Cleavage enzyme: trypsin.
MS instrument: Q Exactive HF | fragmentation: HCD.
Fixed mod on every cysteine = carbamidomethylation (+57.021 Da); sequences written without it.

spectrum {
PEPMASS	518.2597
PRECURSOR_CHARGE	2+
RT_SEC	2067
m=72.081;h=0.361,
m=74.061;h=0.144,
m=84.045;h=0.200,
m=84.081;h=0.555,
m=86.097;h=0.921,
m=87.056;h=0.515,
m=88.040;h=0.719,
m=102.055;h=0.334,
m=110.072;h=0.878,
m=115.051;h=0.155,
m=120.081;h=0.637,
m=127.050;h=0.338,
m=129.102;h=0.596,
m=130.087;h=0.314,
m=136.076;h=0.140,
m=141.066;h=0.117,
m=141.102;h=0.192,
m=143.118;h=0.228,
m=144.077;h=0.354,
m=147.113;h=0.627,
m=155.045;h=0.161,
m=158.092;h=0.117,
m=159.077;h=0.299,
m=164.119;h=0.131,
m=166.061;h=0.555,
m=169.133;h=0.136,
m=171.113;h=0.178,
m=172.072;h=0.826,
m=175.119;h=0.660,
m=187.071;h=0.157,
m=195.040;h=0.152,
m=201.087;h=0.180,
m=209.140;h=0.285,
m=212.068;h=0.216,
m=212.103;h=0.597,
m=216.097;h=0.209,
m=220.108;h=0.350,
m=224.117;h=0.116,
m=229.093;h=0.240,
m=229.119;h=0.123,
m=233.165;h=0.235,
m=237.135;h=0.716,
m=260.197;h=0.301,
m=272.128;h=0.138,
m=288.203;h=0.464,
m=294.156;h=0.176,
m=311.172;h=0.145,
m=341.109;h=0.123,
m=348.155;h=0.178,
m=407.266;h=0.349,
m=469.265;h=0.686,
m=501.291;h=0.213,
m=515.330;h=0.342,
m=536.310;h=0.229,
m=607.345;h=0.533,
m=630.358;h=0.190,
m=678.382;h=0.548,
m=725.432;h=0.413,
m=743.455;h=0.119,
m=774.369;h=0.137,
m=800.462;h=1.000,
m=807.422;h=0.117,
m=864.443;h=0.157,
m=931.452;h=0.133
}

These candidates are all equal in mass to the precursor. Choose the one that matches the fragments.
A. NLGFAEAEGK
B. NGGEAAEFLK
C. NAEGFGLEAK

It's B: NGGEAAEFLK. Looking at matched b and y ions, we get 1 for A, 10 for B and 1 for C.

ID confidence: confident, 99%
Explained peaks:
84.045  Imm-E-H2O
84.081  Imm-K-NH3
86.097  Imm-L/I
87.056  a1
102.055  Imm-E
120.081  Imm-F
129.102  y1-H2O
130.087  y1-NH3
144.077  a2
147.113  y1
155.045  b2-NH3
172.072  b2
212.068  b3-NH3
229.093  b3
260.197  y2
341.109  b4-NH3
348.155  internal AEF
407.266  y3
536.310  y4
607.345  y5
678.382  y6
807.422  y7
864.443  y8